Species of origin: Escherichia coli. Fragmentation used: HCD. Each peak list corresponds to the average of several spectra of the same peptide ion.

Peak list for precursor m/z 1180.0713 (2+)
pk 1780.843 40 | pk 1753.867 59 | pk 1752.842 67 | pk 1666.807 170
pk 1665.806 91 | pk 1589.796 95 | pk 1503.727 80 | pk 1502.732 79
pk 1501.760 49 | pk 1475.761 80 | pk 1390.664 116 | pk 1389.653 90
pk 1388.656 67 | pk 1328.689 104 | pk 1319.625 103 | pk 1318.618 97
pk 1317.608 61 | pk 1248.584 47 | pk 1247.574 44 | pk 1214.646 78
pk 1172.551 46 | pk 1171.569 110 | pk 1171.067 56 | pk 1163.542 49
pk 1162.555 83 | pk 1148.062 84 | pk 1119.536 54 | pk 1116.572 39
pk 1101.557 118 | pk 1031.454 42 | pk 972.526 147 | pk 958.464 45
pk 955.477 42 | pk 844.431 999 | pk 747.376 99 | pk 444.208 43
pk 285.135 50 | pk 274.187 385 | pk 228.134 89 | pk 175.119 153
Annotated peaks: 175.119: y1; 274.187: y2; 747.376: y6; 844.431: y7; 972.526: y8; 1101.557: y9; 1214.646: y10; 1328.689: y11; 1475.761: y12; 1589.796: y13; 1752.842: y14; 958.464: y15 2+; 228.134: b2; 444.208: b4; 1031.454: b8; 1171.067: parent-H2O 2+; 1171.569: parent-NH3 2+; 1753.867: y14 M+1
What it could be:
- LNSEYYNFNLEKPPFNDVR | 0.99
Modifications: none | Monoisotopic mass: 2358.1281 Da | Intensity explained: 64% | Bonds covered: 13 of 18 | Protein: Probable deoxycholate-binding periplasmic protein YgiS (ygiS, Q46863) | Protein positions: 289-307